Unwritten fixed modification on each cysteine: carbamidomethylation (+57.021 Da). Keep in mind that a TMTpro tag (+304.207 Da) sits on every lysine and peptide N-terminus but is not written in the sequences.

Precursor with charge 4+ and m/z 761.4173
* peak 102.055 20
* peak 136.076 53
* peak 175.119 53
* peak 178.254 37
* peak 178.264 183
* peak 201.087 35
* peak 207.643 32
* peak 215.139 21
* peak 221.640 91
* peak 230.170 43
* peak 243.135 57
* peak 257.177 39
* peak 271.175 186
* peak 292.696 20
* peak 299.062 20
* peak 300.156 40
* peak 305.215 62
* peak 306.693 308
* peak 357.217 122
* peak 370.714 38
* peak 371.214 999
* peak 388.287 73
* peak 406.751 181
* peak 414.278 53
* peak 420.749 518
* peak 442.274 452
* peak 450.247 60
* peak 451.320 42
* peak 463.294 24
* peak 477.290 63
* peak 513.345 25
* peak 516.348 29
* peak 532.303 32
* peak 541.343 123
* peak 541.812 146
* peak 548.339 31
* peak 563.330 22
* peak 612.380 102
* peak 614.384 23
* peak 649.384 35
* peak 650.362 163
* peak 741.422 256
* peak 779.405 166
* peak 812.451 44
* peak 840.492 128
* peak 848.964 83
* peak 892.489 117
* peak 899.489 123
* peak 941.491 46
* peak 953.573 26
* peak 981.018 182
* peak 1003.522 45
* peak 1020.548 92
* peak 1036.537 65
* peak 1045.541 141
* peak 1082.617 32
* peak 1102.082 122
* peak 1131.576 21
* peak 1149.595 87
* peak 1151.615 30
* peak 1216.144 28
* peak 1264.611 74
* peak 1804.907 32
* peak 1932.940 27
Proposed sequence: HVAEVLEYTKDEQLESLFQR 99%
Modified residues: only the fixed ones
Chemical formula: C124[13C]14H218N30[15N]4O42
Theoretical neutral mass: 3041.6319 Da
Cleavages seen: 18 of 19
Protein match: Eukaryotic translation initiation factor 2 subunit 1 (Eif2s1, Q6ZWX6)
Position in protein: 114-133
Taxon: Mus musculus
Stretches of unproven order: F18-Q19
Fragment annotation:
* peak 102.055 20 <Imm-E>
* peak 136.076 53 <Imm-Y>
* peak 175.119 53 <y1>
* peak 178.254 37 <unknown>
* peak 178.264 183 <unknown>
* peak 201.087 35 <internal AE>
* peak 207.643 32 <unknown>
* peak 215.139 21 <internal LE-CO>
* peak 221.640 91 <b1 2+>
* peak 230.170 43 <unknown>
* peak 243.135 57 <internal LE>
* peak 257.177 39 <unknown>
* peak 271.175 186 <b2 2+>
* peak 292.696 20 <unknown>
* peak 299.062 20 <unknown>
* peak 300.156 40 <internal VAE>
* peak 305.215 62 <intact tag>
* peak 306.693 308 <b3 2+>
* peak 357.217 122 <unknown>
* peak 370.714 38 <unknown>
* peak 371.214 999 <b4 2+>
* peak 388.287 73 <unknown>
* peak 406.751 181 <unknown>
* peak 414.278 53 <a1>
* peak 420.749 518 <b5 2+>
* peak 442.274 452 <b1>
* peak 450.247 60 <y3>
* peak 451.320 42 <unknown>
* peak 463.294 24 <unknown>
* peak 477.290 63 <b6 2+>
* peak 513.345 25 <a2>
* peak 516.348 29 <unknown>
* peak 532.303 32 <unknown>
* peak 541.343 123 <b2>
* peak 541.812 146 <b7 2+>
* peak 548.339 31 <internal KD>
* peak 563.330 22 <y4>
* peak 612.380 102 <b3>
* peak 614.384 23 <unknown>
* peak 649.384 35 <internal TKD>
* peak 650.362 163 <y5>
* peak 741.422 256 <b4>
* peak 779.405 166 <y6>
* peak 812.451 44 <internal YTKD>
* peak 840.492 128 <b5>
* peak 848.964 83 <y11 2+>
* peak 892.489 117 <y7>
* peak 899.489 123 <y12 2+>
* peak 941.491 46 <unknown>
* peak 953.573 26 <b6>
* peak 981.018 182 <y13 2+>
* peak 1003.522 45 <y8-NH3>
* peak 1020.548 92 <y8>
* peak 1036.537 65 <y14-H2O 2+>
* peak 1045.541 141 <y14 2+>
* peak 1082.617 32 <b7>
* peak 1102.082 122 <y15 2+>
* peak 1131.576 21 <y9-H2O>
* peak 1149.595 87 <y9>
* peak 1151.615 30 <y16 2+>
* peak 1216.144 28 <y17 2+>
* peak 1264.611 74 <y10>
* peak 1804.907 32 <unknown>
* peak 1932.940 27 <unknown>

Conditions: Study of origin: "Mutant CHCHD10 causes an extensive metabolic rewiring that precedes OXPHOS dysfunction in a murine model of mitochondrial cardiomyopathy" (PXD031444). The sample was sourced from Mus musculus. Sample conditions: material: heart. Proteins were cut into peptides with trypsin. Acquired on Orbitrap Fusion Lumos with HCD.